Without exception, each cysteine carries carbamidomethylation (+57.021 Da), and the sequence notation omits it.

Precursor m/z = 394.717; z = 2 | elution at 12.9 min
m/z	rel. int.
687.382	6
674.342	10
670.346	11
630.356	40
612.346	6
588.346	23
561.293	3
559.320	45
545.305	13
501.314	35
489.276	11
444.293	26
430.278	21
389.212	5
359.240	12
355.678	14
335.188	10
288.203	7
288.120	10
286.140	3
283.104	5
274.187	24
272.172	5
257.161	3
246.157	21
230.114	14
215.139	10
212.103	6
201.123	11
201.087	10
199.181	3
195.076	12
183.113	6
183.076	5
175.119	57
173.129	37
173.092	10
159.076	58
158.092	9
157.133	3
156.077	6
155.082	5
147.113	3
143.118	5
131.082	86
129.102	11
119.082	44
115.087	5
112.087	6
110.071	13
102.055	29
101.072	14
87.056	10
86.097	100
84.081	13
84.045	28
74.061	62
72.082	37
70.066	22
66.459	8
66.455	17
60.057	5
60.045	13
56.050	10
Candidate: SAEAALAR
Certainty: high, 99%
PTMs: none
Calculated mass: 787.4188 Da
Protein match: Efflux transporter, RND family, MFP subunit (MXAN_3904, Q1D5I9)
Organism: Myxococcus xanthus
Stretches of unproven order: S1-A2
Peak assignments:
60.045	a1
84.045	immonium E-H2O
86.097	immonium L/I
102.055	immonium E
112.087	immonium R-NH3
131.082	a2
158.092	y1-NH3
159.076	b2
175.119	y1
246.157	y2
288.120	b3
359.240	y3
430.278	y4
501.314	y5
612.346	y6-H2O
630.356	y6

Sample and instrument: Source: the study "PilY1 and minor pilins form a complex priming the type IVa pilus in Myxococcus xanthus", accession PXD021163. The origin of the sample is Myxococcus xanthus DK 1622. Recorded for this sample: strain: DK1622 derivative. Cleavage enzyme: trypsin. The mass spectrometer was Q Exactive.